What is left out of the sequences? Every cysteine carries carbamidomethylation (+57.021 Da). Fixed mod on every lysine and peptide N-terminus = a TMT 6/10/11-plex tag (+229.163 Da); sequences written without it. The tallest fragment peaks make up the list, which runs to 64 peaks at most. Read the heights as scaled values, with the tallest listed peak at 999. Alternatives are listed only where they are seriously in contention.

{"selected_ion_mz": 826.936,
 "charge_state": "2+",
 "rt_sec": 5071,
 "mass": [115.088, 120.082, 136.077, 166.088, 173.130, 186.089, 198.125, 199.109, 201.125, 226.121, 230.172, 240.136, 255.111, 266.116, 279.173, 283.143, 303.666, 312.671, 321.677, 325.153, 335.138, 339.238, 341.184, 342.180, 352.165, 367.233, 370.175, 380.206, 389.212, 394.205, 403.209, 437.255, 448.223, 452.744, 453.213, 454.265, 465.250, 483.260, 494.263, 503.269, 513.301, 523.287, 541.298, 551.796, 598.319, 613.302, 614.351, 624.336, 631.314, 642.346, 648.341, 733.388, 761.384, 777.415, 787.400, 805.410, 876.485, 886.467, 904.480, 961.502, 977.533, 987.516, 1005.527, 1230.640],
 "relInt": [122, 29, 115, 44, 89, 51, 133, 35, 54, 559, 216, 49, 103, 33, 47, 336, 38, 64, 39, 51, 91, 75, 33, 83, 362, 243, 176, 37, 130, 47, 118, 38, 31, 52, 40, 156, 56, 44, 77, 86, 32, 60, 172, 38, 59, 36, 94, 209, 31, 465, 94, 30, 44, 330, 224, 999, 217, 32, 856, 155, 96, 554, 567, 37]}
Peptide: HSSTYVTPQGSLF
Probability correct: 0.99
Modified residues: only the fixed ones; Intensity explained: 80%; Bonds covered: 11 of 12; Protein: DUF1934 domain-containing protein (Dhaf_4847, B8G0A6); Species: Desulfitobacterium hafniense; Cleavage: one end was not made by the enzyme
Peak identities:
F immonium	120.082
Y immonium	136.077
y1	166.088
VT-CO internal	173.130
QG internal	186.089
PQ-CO internal	198.125
TP internal	199.109
VT internal	201.125
PQ internal	226.121
intact tag	230.172
y2	279.173
PQG internal	283.143
a1	339.238
b1	367.233
PQGS internal	370.175
b6++	452.744
b2	454.265
PQGSL internal	483.260
b7-H2O++	494.263
b7++	503.269
a3	513.301
b3-H2O	523.287
b3	541.298
b8++	551.796
a4	614.351
b4-H2O	624.336
y6-NH3	631.314
b4	642.346
y6	648.341
a5	777.415
b5-H2O	787.400
b5	805.410
a6	876.485
b6-H2O	886.467
b6	904.480
a7	977.533
b7-H2O	987.516
b7	1005.527
b9	1230.640

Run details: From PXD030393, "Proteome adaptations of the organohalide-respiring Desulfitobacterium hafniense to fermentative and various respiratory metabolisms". Material from Desulfitobacterium hafniense DCB-2 was analysed. Conditions of this sample: strain: DCB-2; material: cells; extract: OFF-Gel peptide fraction; fraction: 09. Digestion enzyme: trypsin. Run on Orbitrap Fusion Lumos, fragmented with HCD.